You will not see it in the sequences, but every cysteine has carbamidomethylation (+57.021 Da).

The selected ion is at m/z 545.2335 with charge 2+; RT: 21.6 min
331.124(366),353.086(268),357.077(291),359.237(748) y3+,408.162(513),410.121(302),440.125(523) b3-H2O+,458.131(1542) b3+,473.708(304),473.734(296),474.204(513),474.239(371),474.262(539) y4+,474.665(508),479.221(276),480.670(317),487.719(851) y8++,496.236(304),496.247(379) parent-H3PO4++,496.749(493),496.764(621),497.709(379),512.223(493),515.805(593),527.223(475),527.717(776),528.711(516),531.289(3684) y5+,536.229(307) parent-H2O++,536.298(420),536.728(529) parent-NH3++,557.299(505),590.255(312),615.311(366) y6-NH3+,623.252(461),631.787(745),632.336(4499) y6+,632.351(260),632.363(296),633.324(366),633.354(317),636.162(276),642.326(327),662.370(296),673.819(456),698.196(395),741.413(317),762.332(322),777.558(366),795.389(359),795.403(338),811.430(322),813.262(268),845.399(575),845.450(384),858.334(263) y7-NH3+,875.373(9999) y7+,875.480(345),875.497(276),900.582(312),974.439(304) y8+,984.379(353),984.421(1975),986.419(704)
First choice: DVY[+79.9663]TGDALR
Certainty: 99%
Theoretical neutral mass: 1088.4540 Da; Explained intensity: 53%; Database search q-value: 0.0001; From protein: Proteasome subunit beta type-1 (PSMB1, P20618); Location: 214-222; Organism: Homo sapiens; Measured neutral mass: 1088.452 Da; Order not fixed by the main ion series: A7-R9

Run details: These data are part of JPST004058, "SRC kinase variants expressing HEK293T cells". Sample: Homo sapiens. Sample details: strain: HEK293T; material: cell lysate; extract: TiO2 phosphopeptide enrichment. enzyme=trypsin.